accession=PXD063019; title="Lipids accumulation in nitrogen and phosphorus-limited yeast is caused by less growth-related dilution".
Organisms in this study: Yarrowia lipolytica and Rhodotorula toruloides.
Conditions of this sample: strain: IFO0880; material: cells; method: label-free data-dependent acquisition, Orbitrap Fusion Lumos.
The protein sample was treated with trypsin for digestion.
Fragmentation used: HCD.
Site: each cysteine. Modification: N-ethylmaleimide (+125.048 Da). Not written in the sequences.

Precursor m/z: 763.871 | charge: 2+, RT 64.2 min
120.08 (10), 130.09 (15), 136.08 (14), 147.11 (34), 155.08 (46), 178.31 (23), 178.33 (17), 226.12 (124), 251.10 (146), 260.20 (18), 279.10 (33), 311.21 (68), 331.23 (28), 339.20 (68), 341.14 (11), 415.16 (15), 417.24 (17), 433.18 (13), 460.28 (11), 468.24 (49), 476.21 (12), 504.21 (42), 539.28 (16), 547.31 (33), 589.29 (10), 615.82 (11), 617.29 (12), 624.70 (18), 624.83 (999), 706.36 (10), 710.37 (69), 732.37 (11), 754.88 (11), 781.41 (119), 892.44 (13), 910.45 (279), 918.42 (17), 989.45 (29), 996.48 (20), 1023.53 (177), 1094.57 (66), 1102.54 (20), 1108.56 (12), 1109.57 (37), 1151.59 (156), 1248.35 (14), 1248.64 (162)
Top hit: DYPGAIEAYSEAIK 99%
Chemical formula: C69H103N15O24
Theoretical neutral mass: 1525.7300 Da
Explained intensity: 89%
Cleavages seen: 13 of 13
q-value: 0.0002
Residues whose order the peaks leave open: none
Fragment assignments: 130.09 (y1-NH3), 136.08 (imm(Y)), 147.11 (y1), 155.08 (int PG), 226.12 (int PGA), 251.10 (a2), 260.20 (y2), 279.10 (b2), 331.23 (y3), 339.20 (int PGAI), 415.16 (b4-H2O), 433.18 (b4), 460.28 (y4), 468.24 (int PGAIE), 476.21 (a5), 504.21 (b5), 539.28 (y10-NH3++), 547.31 (y5), 615.82 (y12-H2O++), 617.29 (b6), 624.83 (y12++), 706.36 (y13++), 710.37 (y6), 781.41 (y7), 892.44 (y8-H2O), 910.45 (y8), 1023.53 (y9), 1094.57 (y10), 1151.59 (y11), 1248.64 (y12)